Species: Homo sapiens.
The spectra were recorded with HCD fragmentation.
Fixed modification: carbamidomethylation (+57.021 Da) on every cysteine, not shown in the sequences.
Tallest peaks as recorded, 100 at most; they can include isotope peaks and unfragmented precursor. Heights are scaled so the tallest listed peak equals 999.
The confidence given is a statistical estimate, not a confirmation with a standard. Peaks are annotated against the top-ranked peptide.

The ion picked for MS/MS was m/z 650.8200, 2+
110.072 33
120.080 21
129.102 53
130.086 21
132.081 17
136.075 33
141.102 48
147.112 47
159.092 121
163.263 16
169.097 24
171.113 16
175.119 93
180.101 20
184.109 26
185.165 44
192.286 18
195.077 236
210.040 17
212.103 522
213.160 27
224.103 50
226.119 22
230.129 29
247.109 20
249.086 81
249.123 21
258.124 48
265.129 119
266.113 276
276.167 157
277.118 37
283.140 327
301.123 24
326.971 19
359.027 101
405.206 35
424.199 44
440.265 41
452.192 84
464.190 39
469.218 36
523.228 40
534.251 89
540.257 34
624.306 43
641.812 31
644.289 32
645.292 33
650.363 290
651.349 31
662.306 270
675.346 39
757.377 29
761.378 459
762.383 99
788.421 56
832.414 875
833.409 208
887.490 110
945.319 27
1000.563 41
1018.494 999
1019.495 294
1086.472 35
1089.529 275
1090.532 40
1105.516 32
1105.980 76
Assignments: 141.102 is int(PA-CO), 159.092 is immonium W, 169.097 is int(PA), 171.113 is int(AV), 175.119 is y(1), 184.109 is a(2), 195.077 is b(2)-NH3, 212.103 is b(2), 230.129 is int(AW-CO), 258.124 is int(AW), 265.129 is b(3)-H2O, 266.113 is b(3)-NH3, 276.167 is y(2), 283.140 is b(3), 405.206 is y(3), 452.192 is b(4)-NH3, 469.218 is b(4), 523.228 is b(5)-NH3, 534.251 is y(4), 540.257 is b(5), 641.812 is p-H2O++, 662.306 is y(5), 761.378 is y(6), 762.383 is y(6) isotope, 832.414 is y(7), 1018.494 is y(8), 1019.495 is y(8) isotope, 1089.529 is y(9), 1090.532 is y(9) isotope
Shortlist:
- NPAWAVQEETR	99%
Mods: none | Matched intensity: 75% | Bond coverage: 9 of 10 | Organism: Homo sapiens